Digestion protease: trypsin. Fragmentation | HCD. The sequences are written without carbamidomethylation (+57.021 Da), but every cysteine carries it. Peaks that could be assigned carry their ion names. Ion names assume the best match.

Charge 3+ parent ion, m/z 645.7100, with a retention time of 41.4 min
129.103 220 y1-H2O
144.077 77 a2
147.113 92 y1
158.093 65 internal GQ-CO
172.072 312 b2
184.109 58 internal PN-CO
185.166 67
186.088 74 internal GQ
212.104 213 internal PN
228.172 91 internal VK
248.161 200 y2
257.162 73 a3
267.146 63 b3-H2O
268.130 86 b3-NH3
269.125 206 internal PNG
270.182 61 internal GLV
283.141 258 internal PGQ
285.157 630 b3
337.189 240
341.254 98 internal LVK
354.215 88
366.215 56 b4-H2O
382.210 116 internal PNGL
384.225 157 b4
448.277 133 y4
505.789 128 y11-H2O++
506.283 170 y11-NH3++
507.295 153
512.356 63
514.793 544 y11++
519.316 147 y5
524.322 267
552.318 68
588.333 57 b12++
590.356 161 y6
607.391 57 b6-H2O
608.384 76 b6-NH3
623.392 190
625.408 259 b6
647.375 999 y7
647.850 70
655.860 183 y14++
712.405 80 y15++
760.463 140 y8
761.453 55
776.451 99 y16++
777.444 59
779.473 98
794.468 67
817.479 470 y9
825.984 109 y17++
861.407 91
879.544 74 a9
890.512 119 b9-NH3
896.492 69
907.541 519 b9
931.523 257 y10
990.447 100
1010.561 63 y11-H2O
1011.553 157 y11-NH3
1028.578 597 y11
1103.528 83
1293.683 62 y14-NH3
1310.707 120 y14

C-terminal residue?
Lysine (K)

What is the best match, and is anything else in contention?
NGLVKLPGQPNGLGAASITK (almost certain, 99%)

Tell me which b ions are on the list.
b2, b3, b4, b6, b9 and b12.

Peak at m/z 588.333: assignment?
m/z 588.333 is b12++: the first 12 residues (NGLVKLPGQPNG), charge 2+.

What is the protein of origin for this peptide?
F-box/LRR-repeat protein 16 (FBXL16, Q8N461), residues 18 to 37.

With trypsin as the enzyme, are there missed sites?
Total missed: 1 (after K5).